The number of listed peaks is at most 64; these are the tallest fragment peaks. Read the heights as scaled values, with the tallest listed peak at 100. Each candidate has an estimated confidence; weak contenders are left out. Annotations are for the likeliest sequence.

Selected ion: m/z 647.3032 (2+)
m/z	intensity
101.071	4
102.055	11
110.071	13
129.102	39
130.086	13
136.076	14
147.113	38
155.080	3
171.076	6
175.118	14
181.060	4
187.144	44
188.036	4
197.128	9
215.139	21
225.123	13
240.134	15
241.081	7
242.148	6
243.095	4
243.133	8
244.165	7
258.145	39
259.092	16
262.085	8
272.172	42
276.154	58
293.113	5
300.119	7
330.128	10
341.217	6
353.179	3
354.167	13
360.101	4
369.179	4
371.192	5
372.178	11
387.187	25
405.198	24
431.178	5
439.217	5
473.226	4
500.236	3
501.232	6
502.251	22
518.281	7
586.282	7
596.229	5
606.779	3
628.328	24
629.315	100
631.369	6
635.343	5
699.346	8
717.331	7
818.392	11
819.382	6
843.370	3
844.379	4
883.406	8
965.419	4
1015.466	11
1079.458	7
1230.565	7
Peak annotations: 147.113 (y1+ +K), 276.154 (y2+ +E), 405.198 (y3+ +E), 502.251 (y4+ +P), 717.331 (y6+ +TN), 818.392 (y7+ +T), 965.419 (y8+ +M(ox)), 1079.458 (y9+ +N), 215.139 (b2+ +TL), 129.102 (y1-H2O+), 130.086 (y1-NH3+), 258.145 (y2-H2O+), 387.187 (y3-H2O+), 1015.466 (y9-CH4SO+), 197.128 (b2-H2O+), 187.144 (a2+), 102.055 (immonium E)
Proposed sequence: TLNM(ox)TTNPEEK
Reliability: 0.99
Also possible: none
Mods: oxidation on M4 | Formula: C52H88N14O22S | Calculated mass: 1292.5918 Da | Share of listed intensity explained: 45% | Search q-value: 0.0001 | From protein: GMP synthase [glutamine-hydrolyzing] (gmps, B8JLW8) | Precursor neutral mass: 1292.592 Da

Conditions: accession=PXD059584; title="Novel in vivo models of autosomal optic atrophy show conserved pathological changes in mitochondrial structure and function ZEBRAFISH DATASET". Biological source: Danio rerio. Conditions of this sample: material: larval heads. The proteins underwent trypsin digestion. The instrument in this experiment was Q Exactive. Multiply charged fragments may be listed at their singly charged m/z, since the data were charge-deconvoluted.